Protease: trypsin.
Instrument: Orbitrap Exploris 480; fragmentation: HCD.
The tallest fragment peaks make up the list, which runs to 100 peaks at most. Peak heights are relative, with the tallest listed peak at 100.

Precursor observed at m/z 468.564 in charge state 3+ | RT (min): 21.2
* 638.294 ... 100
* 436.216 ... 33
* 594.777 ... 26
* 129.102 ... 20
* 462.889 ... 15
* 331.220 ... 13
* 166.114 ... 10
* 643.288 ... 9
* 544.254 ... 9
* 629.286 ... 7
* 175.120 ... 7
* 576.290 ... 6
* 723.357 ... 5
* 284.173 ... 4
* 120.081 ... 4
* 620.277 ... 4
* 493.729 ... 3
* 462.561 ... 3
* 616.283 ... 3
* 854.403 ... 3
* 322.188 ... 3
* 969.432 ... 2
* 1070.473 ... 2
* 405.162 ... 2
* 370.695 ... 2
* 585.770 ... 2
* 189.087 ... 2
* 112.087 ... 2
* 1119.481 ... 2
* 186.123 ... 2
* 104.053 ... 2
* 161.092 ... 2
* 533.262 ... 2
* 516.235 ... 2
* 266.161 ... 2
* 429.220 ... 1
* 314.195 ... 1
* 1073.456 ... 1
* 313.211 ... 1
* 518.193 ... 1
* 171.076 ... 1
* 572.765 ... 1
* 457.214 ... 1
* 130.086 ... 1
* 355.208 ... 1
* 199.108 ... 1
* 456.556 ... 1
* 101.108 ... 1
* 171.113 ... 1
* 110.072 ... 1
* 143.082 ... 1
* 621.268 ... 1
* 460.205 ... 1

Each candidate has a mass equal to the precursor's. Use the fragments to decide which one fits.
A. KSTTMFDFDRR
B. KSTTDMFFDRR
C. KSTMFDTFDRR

KSTTDMFFDRR, candidate B.

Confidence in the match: high
Fragment assignments:
- 101.11: a1
- 104.05: Imm-M
- 112.09: Imm-R-17
- 120.08: Imm-F
- 161.09: int. ST-28
- 166.11: y2^2
- 171.08: int. ST-18
- 175.12: y1
- 189.09: int. ST
- 199.11: b2-17
- 313.21: y2-18
- 314.20: y2-17
- 331.22: y2
- 370.70: y5^2
- 405.16: int. STTD
- 429.22: y3-17
- 436.22: y6^2
- 462.56: prec-18^3
- 462.89: prec-17^3
- 493.73: y7^2
- 516.24: b5-17
- 533.26: b5
- 544.25: y8^2
- 576.29: y4-17
- 585.77: y9-18^2
- 594.78: y9^2
- 629.29: y10-18^2
- 638.29: y10^2
- 723.36: y5-17
- 854.40: y6-17
- 969.43: y7-17
- 1070.47: y8-17
- 1073.46: b9